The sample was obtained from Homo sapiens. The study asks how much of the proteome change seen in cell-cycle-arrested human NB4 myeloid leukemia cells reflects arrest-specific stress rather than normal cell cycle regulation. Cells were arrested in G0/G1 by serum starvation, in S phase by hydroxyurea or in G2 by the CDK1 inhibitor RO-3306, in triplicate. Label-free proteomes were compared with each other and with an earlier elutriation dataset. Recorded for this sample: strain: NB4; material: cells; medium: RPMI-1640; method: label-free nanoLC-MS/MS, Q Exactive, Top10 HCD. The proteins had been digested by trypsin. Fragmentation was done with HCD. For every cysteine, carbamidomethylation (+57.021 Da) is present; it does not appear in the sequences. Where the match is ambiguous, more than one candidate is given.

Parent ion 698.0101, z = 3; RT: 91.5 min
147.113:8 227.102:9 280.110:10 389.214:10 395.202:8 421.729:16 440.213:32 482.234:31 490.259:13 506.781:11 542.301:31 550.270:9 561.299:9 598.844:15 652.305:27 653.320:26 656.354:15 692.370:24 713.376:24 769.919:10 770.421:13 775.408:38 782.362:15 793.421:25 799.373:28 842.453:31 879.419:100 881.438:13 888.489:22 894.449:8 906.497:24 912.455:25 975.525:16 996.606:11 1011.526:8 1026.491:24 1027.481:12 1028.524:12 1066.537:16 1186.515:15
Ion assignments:
y1 147.113
y4 389.214
y5 490.259
y6 653.320
y7 782.362
y8 879.419
y8++ 440.213
y9 1026.491
y10 1186.515
b3 395.202
b4 482.234
b6 692.370
b7 793.421
b8 906.497
b9 1066.537
b7-H2O 775.408
b8-H2O 888.489
int PE 227.102
First choice: [+43.0058]-ITHSPLTICFPEYTGANK, probability 99%
Mods: carbamylation on the N-terminus
Chemical formula: C93H142N24O29S
Intensity explained: 55%
From protein: Guanine nucleotide-binding protein G(i) subunit alpha-2 (GNAI2, P04899)
Position in protein: 279-296
Residues the ladder does not order: I1-H3, P5-L6, G15-N17